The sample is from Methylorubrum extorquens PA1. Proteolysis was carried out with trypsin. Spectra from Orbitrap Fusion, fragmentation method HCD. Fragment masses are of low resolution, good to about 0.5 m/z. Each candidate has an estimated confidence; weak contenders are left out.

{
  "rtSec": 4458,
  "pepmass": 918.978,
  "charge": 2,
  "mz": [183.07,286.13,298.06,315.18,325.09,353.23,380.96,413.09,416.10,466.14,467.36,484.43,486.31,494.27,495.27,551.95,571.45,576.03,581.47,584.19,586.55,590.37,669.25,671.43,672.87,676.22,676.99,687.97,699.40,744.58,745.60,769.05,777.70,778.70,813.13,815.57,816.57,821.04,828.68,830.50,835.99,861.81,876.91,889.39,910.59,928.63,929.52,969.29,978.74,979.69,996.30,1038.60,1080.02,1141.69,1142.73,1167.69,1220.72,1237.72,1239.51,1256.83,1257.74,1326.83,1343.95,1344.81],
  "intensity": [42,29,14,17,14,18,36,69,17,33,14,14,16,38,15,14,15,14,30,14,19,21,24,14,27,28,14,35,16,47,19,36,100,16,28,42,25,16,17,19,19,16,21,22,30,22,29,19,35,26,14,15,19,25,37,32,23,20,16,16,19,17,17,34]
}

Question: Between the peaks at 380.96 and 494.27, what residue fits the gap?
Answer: The residue matching the gap of 113.31 is leucine or isoleucine (L/I), residue mass 113.08.

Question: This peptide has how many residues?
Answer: 17 amino acid residues.

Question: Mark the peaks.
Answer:
| m/z | ion |
|---|---|
| 586.55 | y5 |
| 744.58 | y7 |
| 815.57 | y8 |
| 978.74 | y9 |
| 1141.69 | y10 |
| 571.45 | y10(2+) |
| 1256.83 | y11 |
| 1343.95 | y12 |
| 777.70 | y14(2+) |
| 813.13 | y15(2+) |
| 380.96 | b4 |
| 494.27 | b5 |
| 581.47 | b6 |
| 353.23 | a4 |
| 495.27 | b5 M+1 |
| 745.60 | y7 M+1 |
| 816.57 | y8 M+1 |
| 979.69 | y9 M+1 |

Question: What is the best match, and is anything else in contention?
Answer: (pyro)-QTAPLSDYYAGTGLLRK, probability 0.99

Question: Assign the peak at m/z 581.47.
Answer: m/z 581.47 is identified as b6, representing the first 6 residues (QTAPLS), charge 1+.

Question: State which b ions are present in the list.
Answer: b4, b5 and b6.

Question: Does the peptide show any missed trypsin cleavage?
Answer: Total missed: 1 (after R16).

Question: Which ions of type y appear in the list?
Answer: y5, y7, y8, y9, y10, y11, y12, y14 and y15.